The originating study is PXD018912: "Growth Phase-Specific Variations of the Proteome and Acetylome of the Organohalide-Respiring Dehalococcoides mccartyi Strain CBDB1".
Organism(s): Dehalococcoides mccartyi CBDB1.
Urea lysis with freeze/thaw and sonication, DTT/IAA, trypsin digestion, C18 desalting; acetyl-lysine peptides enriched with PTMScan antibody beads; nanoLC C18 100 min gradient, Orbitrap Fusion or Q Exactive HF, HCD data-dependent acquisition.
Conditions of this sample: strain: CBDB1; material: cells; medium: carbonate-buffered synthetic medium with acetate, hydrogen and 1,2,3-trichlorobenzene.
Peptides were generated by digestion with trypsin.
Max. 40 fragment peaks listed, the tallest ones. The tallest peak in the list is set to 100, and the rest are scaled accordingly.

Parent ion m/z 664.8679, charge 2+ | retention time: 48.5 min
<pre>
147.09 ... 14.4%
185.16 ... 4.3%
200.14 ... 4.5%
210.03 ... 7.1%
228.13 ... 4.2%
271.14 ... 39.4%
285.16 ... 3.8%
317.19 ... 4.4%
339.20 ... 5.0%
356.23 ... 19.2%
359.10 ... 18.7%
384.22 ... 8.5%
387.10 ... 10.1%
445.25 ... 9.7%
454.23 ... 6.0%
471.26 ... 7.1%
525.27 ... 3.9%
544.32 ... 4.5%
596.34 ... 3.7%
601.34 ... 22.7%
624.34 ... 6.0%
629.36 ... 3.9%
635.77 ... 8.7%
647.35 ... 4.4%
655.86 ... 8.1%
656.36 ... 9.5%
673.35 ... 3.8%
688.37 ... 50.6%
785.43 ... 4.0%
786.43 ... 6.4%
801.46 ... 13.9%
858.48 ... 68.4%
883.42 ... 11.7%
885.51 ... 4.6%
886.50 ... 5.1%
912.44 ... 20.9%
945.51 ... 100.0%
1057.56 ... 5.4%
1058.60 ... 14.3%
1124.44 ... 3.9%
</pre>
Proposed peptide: VGNLSGLSGVQAAR (99%)
Elemental formula: C55H97N19O19
Precursor mass error: +0.3 ppm
Explained intensity: 73%
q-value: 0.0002
Source protein: Zinc metallopeptidase (cbdbA1737, A0A916KNF9)
Location: 32-45
Taxon: Dehalococcoides mccartyi
Measured neutral mass: 1327.721 Da
Assigned peaks: 200.14 -> internal NL-CO, 228.13 -> internal NL, 271.14 -> b3, 285.16 -> internal GNL, 317.19 -> y3, 356.23 -> a4, 384.22 -> b4, 445.25 -> y4, 454.23 -> b5-NH3, 471.26 -> b5, 544.32 -> y5, 601.34 -> y6, 624.34 -> b7-NH3, 655.86 -> p-H2O²⁺, 656.36 -> p-NH3²⁺, 688.37 -> y7, 801.46 -> y8, 858.48 -> y9, 945.51 -> y10, 1058.60 -> y11